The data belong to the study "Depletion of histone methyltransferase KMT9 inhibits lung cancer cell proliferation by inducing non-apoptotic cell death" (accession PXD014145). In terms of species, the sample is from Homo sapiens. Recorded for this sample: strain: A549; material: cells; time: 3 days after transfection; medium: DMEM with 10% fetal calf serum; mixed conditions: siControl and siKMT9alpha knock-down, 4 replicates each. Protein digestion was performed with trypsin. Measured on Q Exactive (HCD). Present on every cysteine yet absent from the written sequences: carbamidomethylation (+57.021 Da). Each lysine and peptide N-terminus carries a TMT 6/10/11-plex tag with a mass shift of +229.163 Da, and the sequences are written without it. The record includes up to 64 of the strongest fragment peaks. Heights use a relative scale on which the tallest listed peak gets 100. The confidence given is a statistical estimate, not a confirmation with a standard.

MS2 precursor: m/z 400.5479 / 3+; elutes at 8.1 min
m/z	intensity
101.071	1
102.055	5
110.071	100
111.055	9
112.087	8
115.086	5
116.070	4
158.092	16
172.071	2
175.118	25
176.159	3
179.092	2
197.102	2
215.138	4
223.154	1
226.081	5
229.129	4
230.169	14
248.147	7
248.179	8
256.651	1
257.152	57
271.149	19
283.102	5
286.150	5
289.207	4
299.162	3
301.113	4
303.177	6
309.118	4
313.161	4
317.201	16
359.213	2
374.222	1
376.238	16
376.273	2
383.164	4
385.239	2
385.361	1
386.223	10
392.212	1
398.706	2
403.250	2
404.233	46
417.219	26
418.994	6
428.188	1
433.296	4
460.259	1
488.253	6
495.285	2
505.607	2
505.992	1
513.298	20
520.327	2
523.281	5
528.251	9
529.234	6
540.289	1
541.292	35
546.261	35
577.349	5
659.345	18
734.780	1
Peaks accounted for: {"102.055": "imm E", "110.071": "imm H", "112.087": "imm R-NH3", "158.092": "y(1)-NH3", "172.071": "int(NG)", "175.118": "y(1)", "229.129": "y(2)-NH3", "230.169": "whole tag", "271.149": "b(3)^2+", "283.102": "int(ENG-H2O)", "286.150": "y(3)-NH3", "289.207": "a(1)", "301.113": "int(ENG)", "303.177": "y(3)", "317.201": "b(1)", "376.238": "a(2)", "386.223": "b(2)-H2O", "392.212": "b(5)^2+", "398.706": "y(7)^2+", "404.233": "b(2)", "417.219": "y(4)", "513.298": "a(3)", "523.281": "b(3)-H2O", "528.251": "y(5)-H2O", "529.234": "y(5)-NH3", "541.292": "b(3)", "546.261": "y(5)", "659.345": "y(6)"}
Assignment: SSHLENGAR
Confidence: 99%
PTMs: only the fixed ones
Formula: C46[13C]4H83N16[15N]O17
Calculated mass: 1198.6257 Da
Precursor mass error: -3.2 ppm
Bond coverage: 7 of 8
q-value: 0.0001
Source protein: Dedicator of cytokinesis protein 4 (DOCK4, Q8N1I0)
Position in protein: 1940-1948
Neutral mass: 1198.622 Da
Order not shown by the fragments: G7-A8